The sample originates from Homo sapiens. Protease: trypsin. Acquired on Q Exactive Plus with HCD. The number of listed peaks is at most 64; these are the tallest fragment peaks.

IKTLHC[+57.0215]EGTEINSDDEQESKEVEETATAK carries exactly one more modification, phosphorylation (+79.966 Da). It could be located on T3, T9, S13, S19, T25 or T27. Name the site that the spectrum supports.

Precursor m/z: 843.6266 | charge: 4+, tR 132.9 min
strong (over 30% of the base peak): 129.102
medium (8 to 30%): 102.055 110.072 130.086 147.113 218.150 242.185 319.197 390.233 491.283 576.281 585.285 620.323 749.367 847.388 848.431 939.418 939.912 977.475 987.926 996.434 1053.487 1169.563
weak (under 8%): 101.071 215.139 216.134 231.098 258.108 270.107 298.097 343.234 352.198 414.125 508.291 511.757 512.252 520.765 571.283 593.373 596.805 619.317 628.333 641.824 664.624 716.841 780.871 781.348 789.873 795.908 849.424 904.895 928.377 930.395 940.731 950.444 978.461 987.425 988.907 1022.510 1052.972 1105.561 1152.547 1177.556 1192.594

The ion evidence from b9²⁺ at 520.765, b10²⁺ at 585.285 and b10 at 1169.563 matches a modified S13 and not a modification on T9. The ions y15²⁺ at 847.388, y16²⁺ at 904.895 and y11 at 1192.594 fit S13 and not S19. S13, not T3, is consistent with b9²⁺ at 520.765, b10²⁺ at 585.285 and b10 at 1169.563. The modification is on S13: IKTLHC[+57.0215]EGTEINS[+79.9663]DDEQESKEVEETATAK.

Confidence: high
Labelled peaks: 129.102 y1-H2O; 996.434 y18-H3PO4²⁺; 585.285 b10²⁺; 147.113 y1; 939.912 y17-H3PO4²⁺ isotope; 977.475 y9; 749.367 y7; 319.197 y3; 218.150 y2; 1169.563 b10; 939.418 y17-H3PO4²⁺; 848.431 y8; 576.281 b10-H2O²⁺; 102.055 imm. E; 847.388 y15²⁺; 130.086 y1-NH3; 620.323 y6; 491.283 y5; 390.233 y4; 242.185 b2; 110.072 imm. H; 520.765 b9²⁺; 1192.594 y11; 593.373 b5; 352.198 int(TLH); 511.757 b9-H2O²⁺; 716.841 y13-NH3²⁺; 641.824 b11²⁺; 904.895 y16²⁺; 596.805 y11²⁺; 789.873 y14²⁺; 215.139 int(TL); 258.108 int(EQ); 216.134 int(SK); 1052.972 y19-H3PO4²⁺; 1105.561 y10; 343.234 b3; 231.098 int(TE); 512.252 b9-NH3²⁺; 298.097 int(HC[+57.0215]); 780.871 y14-H2O²⁺; 101.071 imm. Q; 1152.547 b10-NH3; 1022.510 b9-H2O